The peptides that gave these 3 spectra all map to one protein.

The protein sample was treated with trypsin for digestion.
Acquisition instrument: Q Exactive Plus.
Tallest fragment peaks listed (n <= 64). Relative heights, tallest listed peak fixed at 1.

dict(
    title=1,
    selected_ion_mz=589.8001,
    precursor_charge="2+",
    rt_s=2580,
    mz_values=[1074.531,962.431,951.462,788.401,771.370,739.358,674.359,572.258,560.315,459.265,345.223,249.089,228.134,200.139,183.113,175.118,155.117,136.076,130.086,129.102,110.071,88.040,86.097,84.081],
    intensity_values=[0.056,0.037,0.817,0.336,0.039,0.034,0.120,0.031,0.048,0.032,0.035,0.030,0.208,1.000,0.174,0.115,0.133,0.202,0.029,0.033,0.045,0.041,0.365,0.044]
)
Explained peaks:
* 175.118 = y1
* 345.223 = y3
* 459.265 = y4
* 560.315 = y5
* 674.359 = y6
* 788.401 = y7
* 951.462 = y8
* 228.134 = b2
* 771.370 = y7-NH3
* 200.139 = a2
* 86.097 = immonium L/I
* 136.076 = immonium Y
Peptide candidates:
1. NIYNNTNAVR (0.99)

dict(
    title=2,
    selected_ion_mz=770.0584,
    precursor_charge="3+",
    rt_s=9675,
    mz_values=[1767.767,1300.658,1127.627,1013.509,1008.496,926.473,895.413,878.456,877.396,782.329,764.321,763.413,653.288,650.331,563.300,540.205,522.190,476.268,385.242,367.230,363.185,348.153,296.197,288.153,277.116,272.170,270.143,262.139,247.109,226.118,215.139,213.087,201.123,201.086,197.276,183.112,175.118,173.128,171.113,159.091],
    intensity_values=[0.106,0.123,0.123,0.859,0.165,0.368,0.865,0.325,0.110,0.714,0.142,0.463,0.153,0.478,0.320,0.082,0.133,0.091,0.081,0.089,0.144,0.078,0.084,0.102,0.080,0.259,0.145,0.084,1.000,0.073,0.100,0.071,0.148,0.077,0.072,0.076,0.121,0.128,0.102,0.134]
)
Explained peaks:
* 262.139 = y2
* 363.185 = y3
* 476.268 = y4
* 563.300 = y5
* 650.331 = y6
* 763.413 = y7
* 926.473 = y8
* 1013.509 = y9
* 1300.658 = y12
* 540.205 = b5
* 653.288 = b6
* 782.329 = b7
* 895.413 = b8
* 1008.496 = b9
* 522.190 = b5-H2O
* 764.321 = b7-H2O
* 877.396 = b8-H2O
* 173.128 = internal LS-CO
* 183.112 = internal LS-H2O
* 201.123 = internal LS
* 215.139 = internal IT
* 270.143 = internal LSS-H2O
* 288.153 = internal LSS
Peptide candidates:
1. EHDSALELLSSLSYISSITDK (0.99)

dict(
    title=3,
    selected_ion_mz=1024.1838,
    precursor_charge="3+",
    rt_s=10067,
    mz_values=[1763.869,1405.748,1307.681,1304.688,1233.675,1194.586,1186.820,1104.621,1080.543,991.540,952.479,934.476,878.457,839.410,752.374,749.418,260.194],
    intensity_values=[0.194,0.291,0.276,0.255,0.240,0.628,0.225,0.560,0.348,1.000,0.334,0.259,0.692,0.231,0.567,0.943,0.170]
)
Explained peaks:
* 260.194 = y2
* 749.418 = y7
* 878.457 = y8
* 991.540 = y9
* 1104.621 = y10
* 1233.675 = y11
* 1304.688 = y12
* 1405.748 = y13
* 1763.869 = y16
* 752.374 = b6
* 839.410 = b7
* 952.479 = b8
* 1080.543 = b9
* 1194.586 = b10
* 1307.681 = b11
* 934.476 = b8-H2O
Peptide candidates:
1. LIDHC[Carbamidomethyl]LSIQNINDETAEIIEGAFDVIK (0.99)

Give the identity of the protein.
Glideosome-associated connector (PBANKA_1137800, A0A509APX7).